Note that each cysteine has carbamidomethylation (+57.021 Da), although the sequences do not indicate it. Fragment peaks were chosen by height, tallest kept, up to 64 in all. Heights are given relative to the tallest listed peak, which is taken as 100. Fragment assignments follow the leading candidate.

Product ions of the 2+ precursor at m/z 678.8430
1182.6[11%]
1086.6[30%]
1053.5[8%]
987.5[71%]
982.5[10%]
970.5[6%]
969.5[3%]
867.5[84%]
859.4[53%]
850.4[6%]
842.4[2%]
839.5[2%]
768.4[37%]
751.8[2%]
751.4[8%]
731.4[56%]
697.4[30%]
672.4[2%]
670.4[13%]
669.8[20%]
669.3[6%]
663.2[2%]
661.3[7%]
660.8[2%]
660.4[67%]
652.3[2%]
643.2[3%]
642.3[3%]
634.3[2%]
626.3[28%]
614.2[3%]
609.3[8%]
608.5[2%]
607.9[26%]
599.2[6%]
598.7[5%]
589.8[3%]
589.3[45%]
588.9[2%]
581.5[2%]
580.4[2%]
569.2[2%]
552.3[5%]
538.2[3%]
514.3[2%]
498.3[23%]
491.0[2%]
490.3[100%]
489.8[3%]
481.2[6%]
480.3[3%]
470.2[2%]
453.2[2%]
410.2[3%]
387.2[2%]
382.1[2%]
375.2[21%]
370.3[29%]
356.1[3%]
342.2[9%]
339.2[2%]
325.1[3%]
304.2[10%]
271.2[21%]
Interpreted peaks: 271.2 is b3, 304.2 is y2, 342.2 is a4, 370.3 is b4, 375.2 is y3, 470.2 is a5, 480.3 is b5-18, 481.2 is b5-17, 490.3 is y4, 498.3 is b5, 589.3 is y5, 607.9 is y11^2, 609.3 is b6-17, 626.3 is b6, 642.3 is y6-18, 660.4 is y6, 669.8 is prec-18^2, 697.4 is b7, 731.4 is y7, 751.4 is b8-17, 768.4 is b8, 839.5 is a9, 842.4 is y8-17, 850.4 is b9-17, 859.4 is y8, 867.5 is b9, 969.5 is y9-18, 970.5 is y9-17, 982.5 is b10, 987.5 is y9, 1053.5 is b11, 1086.6 is y10, 1182.6 is b12
Top hit: AAQVQQAAVDAER
Match probability: 0.99
Other candidates: nothing close
Precursor mass error: -5.8 ppm; Backbone bonds with an ion: 11 of 12; Taxon: Prymnesium parvum; Neutral mass: 1355.671 Da; Order taken from the database: none

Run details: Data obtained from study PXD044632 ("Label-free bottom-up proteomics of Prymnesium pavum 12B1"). Species sampled: Prymnesium parvum. The protease here was trypsin. Fragmentation: CID; instrument: Orbitrap Fusion. Fragment masses are of low resolution, good to about 0.5 m/z.